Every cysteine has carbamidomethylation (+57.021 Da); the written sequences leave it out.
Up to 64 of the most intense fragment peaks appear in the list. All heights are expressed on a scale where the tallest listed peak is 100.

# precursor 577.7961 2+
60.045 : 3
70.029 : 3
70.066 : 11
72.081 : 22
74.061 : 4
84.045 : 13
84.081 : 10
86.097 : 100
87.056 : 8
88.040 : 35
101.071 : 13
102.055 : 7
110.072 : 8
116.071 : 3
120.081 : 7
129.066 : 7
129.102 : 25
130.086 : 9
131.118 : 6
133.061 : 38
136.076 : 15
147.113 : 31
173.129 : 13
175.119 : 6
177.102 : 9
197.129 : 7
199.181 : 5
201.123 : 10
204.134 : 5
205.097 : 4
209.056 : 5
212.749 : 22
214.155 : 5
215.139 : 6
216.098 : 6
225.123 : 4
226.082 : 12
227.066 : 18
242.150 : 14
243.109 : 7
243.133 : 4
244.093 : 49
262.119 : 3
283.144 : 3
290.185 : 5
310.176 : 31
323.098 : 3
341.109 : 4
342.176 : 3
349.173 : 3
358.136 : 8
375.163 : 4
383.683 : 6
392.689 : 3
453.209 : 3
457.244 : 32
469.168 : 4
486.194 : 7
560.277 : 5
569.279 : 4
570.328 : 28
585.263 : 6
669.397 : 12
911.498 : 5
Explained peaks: 147.113 -> y(1), 310.176 -> y(2), 457.244 -> y(3), 570.328 -> y(4), 669.397 -> y(5), 911.498 -> y(7), 244.093 -> b(2), 358.136 -> b(3), 486.194 -> b(4), 585.263 -> b(5), 129.102 -> y(1)-H2O, 130.086 -> y(1)-NH3, 226.082 -> b(2)-H2O, 227.066 -> b(2)-NH3, 341.109 -> b(3)-NH3, 469.168 -> b(4)-NH3, 88.040 -> a(1), 216.098 -> a(2), 569.279 -> p-NH3^2, 243.109 -> int(QN), 342.176 -> int(NQV), 72.081 -> Imm-V, 84.045 -> Imm-Q-NH3, 84.081 -> Imm-K-NH3, 86.097 -> Imm-L/I, 87.056 -> Imm-N, 101.071 -> Imm-Q, 120.081 -> Imm-F, 136.076 -> Imm-Y
Proposed sequence: DQNQVLFYK (confidence 99%)
PTMs: none; Chemical formula: C53H79N13O16; Calculated mass: 1153.5768 Da; Error: +0.8 ppm; Intensity explained: 68%; Bonds covered: 7 of 8; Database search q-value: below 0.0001; Taxon: Cryptococcus neoformans; Measured neutral mass: 1153.578 Da; Order not shown by the fragments: D1-Q2

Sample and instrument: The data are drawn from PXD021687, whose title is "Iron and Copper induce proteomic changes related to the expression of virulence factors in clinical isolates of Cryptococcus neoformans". This sample is of Cryptococcus neoformans VNI origin. Sample conditions: strain: clinical isolate 2807 (VNI); material: cytoplasmic protein extract of yeast cells; medium: minimal medium. Proteins were proteolysed with trypsin. Instrument for these spectra: Q Exactive HF.